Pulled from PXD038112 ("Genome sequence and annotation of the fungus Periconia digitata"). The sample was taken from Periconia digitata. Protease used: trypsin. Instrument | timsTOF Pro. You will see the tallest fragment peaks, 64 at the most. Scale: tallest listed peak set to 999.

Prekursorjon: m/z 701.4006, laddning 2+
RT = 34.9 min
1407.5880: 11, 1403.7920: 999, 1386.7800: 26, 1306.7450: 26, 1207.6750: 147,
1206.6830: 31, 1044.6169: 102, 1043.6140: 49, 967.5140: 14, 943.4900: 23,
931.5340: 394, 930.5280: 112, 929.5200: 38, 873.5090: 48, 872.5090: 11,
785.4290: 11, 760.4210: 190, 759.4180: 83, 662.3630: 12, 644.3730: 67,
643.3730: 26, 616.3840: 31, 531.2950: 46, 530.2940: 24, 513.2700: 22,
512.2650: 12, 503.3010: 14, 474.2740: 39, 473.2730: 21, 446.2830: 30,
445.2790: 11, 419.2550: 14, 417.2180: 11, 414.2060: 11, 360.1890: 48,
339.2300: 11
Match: PVYIGLPSDLVTK
Estimated confidence: 85%
Other contenders: something else, 15%
Mass error: -3.5 ppm
Explained intensity: 10%
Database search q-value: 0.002
Organism: Periconia digitata
Measured neutral mass: 1400.787 Da
Stretches of unproven order: P1-Y3, S8-K13
Peak assignments: b3 (360.1890) | a4 (445.2790) | b4 (473.2730) | b5 (530.2940) | b6 (643.3730) | y6 (662.3630) | y7 (759.4180) | y8 (872.5090) | y9 (929.5200)